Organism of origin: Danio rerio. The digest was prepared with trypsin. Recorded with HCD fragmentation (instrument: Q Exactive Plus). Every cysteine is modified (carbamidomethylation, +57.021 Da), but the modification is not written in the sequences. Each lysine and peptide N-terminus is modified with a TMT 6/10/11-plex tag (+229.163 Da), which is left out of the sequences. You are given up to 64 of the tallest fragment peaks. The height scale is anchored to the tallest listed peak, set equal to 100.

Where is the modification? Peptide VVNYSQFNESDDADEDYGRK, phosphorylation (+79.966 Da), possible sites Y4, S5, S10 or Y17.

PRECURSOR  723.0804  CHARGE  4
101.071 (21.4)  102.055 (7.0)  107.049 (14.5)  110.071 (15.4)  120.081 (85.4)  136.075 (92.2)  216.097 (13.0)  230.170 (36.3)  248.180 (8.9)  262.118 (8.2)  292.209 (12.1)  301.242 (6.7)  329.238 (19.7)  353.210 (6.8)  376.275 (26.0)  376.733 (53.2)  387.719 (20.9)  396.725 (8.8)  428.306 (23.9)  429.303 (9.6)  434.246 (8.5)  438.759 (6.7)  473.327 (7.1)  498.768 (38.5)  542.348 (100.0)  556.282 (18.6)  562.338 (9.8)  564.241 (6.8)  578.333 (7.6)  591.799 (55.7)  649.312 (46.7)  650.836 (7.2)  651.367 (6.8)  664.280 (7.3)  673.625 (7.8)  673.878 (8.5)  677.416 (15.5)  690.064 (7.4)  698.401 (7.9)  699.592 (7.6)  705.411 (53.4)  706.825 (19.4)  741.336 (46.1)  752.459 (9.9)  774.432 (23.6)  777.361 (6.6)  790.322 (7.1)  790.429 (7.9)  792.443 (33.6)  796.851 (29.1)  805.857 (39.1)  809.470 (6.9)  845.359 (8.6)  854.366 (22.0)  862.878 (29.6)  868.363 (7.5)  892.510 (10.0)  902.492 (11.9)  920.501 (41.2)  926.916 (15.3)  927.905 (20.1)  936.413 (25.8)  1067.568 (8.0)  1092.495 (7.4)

The site is S10: VVNYSQFNES(+79.97)DDADEDYGRK. S10 fits b5 at 792.443, b6 at 920.501 and b7 at 1067.568; the alternative, S5, fails to. The assignment to S10 agrees with b4 at 705.411, b5 at 792.443 and b6 at 920.501, while the assignment to Y4 does not. y4++ at 376.733, y8++ at 591.799 and y9++ at 649.312 can be matched with the modification on S10, but not with it on Y17.

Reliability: 0.99
Identified fragments: b3 = 542.348 | Imm-Y = 136.075 | Imm-F = 120.081 | y8++ = 591.799 | b4 = 705.411 | y4++ = 376.733 | y9++ = 649.312 | y11-H3PO4++ = 741.336 | b6 = 920.501 | y12-H3PO4++ = 805.857 | y6++ = 498.768 | tag ion = 230.170 | b5 = 792.443 | y13-H3PO4++ = 862.878 | y1 = 376.275 | y14-H3PO4++ = 936.413 | b2 = 428.306 | b5-H2O = 774.432 | Imm-Q = 101.071 | b1 = 329.238 | y10++ = 706.825 | y7++ = 556.282 | a4 = 677.416 | internal SQ = 216.097 | b6-H2O = 902.492 | a6 = 892.510 | y4 = 752.459 | y5++ = 434.246 | internal FN = 262.118 | b7 = 1067.568 | y11++ = 790.322 | Imm-E = 102.055 | a1 = 301.242